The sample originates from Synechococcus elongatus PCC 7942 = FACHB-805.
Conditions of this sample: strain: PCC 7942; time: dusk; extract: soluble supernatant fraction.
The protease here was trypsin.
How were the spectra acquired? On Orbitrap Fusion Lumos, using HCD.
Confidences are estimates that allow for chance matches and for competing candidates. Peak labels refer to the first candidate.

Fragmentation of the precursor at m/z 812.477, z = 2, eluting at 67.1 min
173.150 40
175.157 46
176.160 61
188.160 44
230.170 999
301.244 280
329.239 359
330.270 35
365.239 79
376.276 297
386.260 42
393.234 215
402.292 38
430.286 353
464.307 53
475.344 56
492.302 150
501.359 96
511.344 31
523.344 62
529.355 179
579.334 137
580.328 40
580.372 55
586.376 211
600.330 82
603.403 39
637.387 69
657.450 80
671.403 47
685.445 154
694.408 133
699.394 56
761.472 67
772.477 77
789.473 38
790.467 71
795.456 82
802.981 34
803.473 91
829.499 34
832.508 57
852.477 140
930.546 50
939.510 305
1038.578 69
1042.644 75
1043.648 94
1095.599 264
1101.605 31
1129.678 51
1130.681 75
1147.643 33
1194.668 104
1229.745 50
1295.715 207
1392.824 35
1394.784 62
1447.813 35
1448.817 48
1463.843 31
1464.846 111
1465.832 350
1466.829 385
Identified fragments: y1+ at 376.28; y2+ at 523.34; y4+ at 637.39; y5+ at 694.41; y6+ at 795.46; y7+ at 852.48; y8+ at 939.51; y9+ at 1038.58; y10+ at 1095.60; y11+ at 1194.67; y12+ at 1295.72; b1+ at 329.24; b2+ at 430.29; b3+ at 529.36; b4+ at 586.38; b5+ at 685.45; b6+ at 772.48; b7+ at 829.50; b8+ at 930.55; b11+ at 1101.61; b3-H2O+ at 511.34; a1+ at 301.24; a2+ at 402.29; a3+ at 501.36; a5+ at 657.45; parent-H2O++ at 803.47; tag ion at 230.17
First choice: (tmt)-VTVGVSGTGGGFK(tmt), probability 99%
Modifications: a TMT 6/10/11-plex tag on the N-terminus and a TMT 6/10/11-plex tag on K13
Explained intensity: 62%
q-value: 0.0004
Neutral mass: 1622.939 Da
Order not fixed by the main ion series: none
Likely interfering peptide: (tmt)-YVSPIASAQVK(tmt)/2 at m/z 810.99, with y2+ at 475.34; b2+ at 492.30; b3+ at 579.33; y3+ at 603.40; y5+ at 761.47; b5+ at 789.47; y6+ at 832.51; y8+ at 1042.64; y9+ at 1129.68